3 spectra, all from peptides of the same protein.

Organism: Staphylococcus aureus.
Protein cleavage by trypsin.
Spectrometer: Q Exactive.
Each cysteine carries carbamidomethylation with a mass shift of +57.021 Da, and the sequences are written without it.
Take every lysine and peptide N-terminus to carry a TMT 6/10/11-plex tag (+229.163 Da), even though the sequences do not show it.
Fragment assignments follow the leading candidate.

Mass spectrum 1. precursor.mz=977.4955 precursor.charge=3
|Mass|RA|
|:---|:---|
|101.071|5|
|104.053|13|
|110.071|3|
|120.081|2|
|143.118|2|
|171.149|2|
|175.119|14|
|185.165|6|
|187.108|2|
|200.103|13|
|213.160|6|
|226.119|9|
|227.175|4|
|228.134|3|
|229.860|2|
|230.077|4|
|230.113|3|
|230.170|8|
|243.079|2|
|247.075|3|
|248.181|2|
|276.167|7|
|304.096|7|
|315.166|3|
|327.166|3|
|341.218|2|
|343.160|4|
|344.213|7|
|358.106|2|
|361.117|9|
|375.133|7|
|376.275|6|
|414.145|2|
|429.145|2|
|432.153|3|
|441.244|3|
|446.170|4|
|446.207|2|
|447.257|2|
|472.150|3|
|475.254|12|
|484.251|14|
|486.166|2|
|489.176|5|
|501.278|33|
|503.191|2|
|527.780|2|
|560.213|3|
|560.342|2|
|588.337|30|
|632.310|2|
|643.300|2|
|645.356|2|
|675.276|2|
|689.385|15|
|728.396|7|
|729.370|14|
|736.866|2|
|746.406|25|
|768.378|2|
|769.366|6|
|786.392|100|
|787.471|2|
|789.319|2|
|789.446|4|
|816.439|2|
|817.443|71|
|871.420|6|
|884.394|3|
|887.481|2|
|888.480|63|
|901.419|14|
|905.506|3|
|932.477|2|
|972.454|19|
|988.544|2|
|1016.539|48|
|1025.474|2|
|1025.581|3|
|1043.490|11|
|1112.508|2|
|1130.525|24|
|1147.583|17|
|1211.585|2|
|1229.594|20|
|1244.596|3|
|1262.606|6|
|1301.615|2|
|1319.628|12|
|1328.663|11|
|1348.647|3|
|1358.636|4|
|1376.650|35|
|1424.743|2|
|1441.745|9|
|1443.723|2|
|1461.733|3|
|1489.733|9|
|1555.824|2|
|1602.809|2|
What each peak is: 786.392: y7; 817.443: b6; 888.480: b7; 1016.539: b8; 1376.650: b12; 501.278: y4; 588.337: b3; 746.406: b5; 1130.525: y11; 1229.594: y12; 972.454: y9; 1147.583: b9; 689.385: b4; 484.251: y4-NH3; 901.419: y8; 175.119: y1; 729.370: y6; 200.103: int. AQ; 104.053: M immonium; 1319.628: b11; 475.254: b2; 1328.663: y13; 1043.490: y10; 361.117: int. MDGG; 1441.745: y14; 226.119: int. PQ; 1489.733: b13; 230.170: intact tag; 728.396: b5-H2O; 276.167: y2; 304.096: int. MDG; 375.133: int. QMD; 344.213: b1; 769.366: y7-NH3; 1262.606: b10; 213.160: int. LV; 185.165: int. LV-CO; 101.071: Q immonium; 446.170: int. AQMD; 789.446: a6; 230.077: int. DGG; 1358.636: b12-H2O; 227.175: int. IL; 343.160: int. DGGI; 1348.647: a12; 327.166: int. PQT; 230.113: int. QT; 884.394: y8-NH3; 228.134: int. GGI; 1461.733: a13; 432.153: int. QMDG; 1244.596: b10-H2O; 247.075: int. MD; 988.544: a8; 1112.508: y11-H2O; 1211.585: y12-H2O; 560.342: a3; 447.257: a2; 1301.615: b11-H2O; 1602.809: b14; 187.108: int. VS; 768.378: y7-H2O; 341.218: int. GGIL; 1025.474: y10-H2O
Candidates: {"NMITGAAQMDGGILVVSAADGPMPQTR": "very strong"}

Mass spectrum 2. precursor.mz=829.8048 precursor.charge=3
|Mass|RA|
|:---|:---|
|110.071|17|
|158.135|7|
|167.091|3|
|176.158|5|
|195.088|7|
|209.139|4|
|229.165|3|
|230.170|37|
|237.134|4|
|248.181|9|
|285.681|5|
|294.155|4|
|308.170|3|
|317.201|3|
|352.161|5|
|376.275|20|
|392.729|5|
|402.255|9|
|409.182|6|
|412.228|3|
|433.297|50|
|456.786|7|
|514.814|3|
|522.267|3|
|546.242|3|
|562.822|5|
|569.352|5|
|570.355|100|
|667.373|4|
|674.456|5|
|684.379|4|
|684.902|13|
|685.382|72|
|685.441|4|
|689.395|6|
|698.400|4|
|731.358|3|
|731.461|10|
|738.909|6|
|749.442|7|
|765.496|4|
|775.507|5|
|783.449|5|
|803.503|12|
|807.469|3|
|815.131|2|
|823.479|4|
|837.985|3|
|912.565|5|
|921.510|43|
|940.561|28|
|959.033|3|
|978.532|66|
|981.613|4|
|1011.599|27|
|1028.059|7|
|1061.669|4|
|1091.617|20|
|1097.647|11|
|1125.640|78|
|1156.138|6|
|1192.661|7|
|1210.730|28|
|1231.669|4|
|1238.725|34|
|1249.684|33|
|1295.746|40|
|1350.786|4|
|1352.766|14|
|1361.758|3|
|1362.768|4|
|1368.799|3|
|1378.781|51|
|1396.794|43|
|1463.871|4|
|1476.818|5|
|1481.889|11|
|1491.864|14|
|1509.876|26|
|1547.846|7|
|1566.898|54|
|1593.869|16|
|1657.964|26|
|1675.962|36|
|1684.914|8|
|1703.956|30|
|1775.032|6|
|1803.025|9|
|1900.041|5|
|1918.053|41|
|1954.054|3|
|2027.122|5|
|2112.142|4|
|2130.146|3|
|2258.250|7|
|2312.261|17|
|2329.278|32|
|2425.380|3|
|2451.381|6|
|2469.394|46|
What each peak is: 570.355: y3; 1125.640: b6; 685.382: y4; 978.532: y7; 1566.898: b11; 1378.781: b9-H2O; 433.297: y2; 1396.794: b9; 921.510: y6; 1918.053: b14; 1295.746: b8; 230.170: intact tag; 1675.962: a12; 1238.725: b7; 1249.684: y10; 1703.956: b12; 940.561: b4; 1210.730: a7; 1011.599: b5; 1509.876: b10; 1091.617: y8; 376.275: y1; 110.071: H immonium; 1491.864: b10-H2O; 803.503: b3; 1097.647: a6; 1481.889: a10; 1803.025: b13; 402.255: b3++; 1684.914: y14; 1547.846: y13; 1192.661: y9; 195.088: int. GH; 1028.059: b15++; 738.909: y12++; 1775.032: a13; 409.182: int. GHVD; 285.681: y3++; 674.456: b2; 775.507: a3; 352.161: int. HVD; 912.565: a4; 1900.041: b14-H2O; 392.729: y5++; 1476.818: y12; 237.134: int. HV; 209.139: int. HV-CO; 1362.768: y11; 294.155: int. GHV; 667.373: y4-H2O; 1231.669: y10-H2O; 2112.142: b16; 1368.799: a9; 317.201: b1; 308.170: int. IGH; 167.091: int. GH-CO
Candidates: {"SKEHANIGTIGHVDHGK": "very strong"}

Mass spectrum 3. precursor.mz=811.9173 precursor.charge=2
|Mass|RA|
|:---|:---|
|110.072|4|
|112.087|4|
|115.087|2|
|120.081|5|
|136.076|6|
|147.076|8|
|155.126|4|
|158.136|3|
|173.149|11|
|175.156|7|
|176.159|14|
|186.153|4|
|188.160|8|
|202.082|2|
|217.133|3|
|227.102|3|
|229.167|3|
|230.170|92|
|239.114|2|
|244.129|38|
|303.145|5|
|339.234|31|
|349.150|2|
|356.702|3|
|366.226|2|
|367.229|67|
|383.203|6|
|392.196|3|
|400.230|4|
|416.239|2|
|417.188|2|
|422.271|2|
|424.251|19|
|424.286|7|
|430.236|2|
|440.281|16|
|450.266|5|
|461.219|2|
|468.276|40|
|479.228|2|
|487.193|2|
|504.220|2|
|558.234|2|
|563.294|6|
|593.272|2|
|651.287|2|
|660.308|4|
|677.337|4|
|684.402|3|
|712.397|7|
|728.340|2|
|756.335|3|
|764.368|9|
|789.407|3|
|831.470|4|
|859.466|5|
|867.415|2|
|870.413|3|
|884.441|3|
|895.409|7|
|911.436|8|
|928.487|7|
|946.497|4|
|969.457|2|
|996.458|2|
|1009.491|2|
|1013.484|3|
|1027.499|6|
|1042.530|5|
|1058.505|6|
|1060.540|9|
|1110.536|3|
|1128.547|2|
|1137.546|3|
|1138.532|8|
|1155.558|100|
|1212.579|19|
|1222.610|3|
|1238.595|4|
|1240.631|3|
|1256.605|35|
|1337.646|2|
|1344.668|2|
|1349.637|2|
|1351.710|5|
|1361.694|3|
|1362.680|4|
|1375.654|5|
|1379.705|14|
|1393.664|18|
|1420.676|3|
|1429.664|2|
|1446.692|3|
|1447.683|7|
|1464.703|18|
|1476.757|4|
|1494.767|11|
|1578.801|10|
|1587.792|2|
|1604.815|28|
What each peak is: 1155.558: y9; 230.170: intact tag; 367.229: b1; 468.276: b2; 244.129: y2; 1256.605: y10; 339.234: a1; 440.281: a2; 1379.705: b9; 1060.540: b7; 764.368: y6; 1138.532: y9-NH3; 147.076: y1; 911.436: y7; 712.397: b4; 928.487: b6-H2O; 563.294: y4; 1058.505: y8; 136.076: Y immonium; 383.203: y3-NH3; 859.466: b5; 1042.530: b7-H2O; 450.266: b2-H2O; 1351.710: a9; 120.081: F immonium; 1476.757: b10; 831.470: a5; 112.087: R-NH3 immonium; 110.072: H immonium; 400.230: y3; 946.497: b6; 1362.680: b9-NH3; 660.308: y5-NH3; 677.337: y5; 1238.595: y10-H2O; 684.402: a4; 1361.694: b9-H2O; 756.335: int. PFFSNY; 1137.546: y9-H2O; 392.196: int. PFF; 227.102: y2-NH3; 593.272: int. PFFSN; 202.082: int. SN; 430.236: b5++; 479.228: int. PFFS; 349.150: int. FSN
Candidates: {"HTPFFSNYRPQ": "very strong"}

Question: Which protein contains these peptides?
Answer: Elongation factor Tu (tuf, P64028).

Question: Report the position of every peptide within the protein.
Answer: SKEHANIGTIGHVDHGK (9-25), NMITGAAQMDGGILVVSAADGPMPQTR (91-117), HTPFFSNYRPQ (320-330).

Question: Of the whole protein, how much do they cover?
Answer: 14% (55 of 394 residues).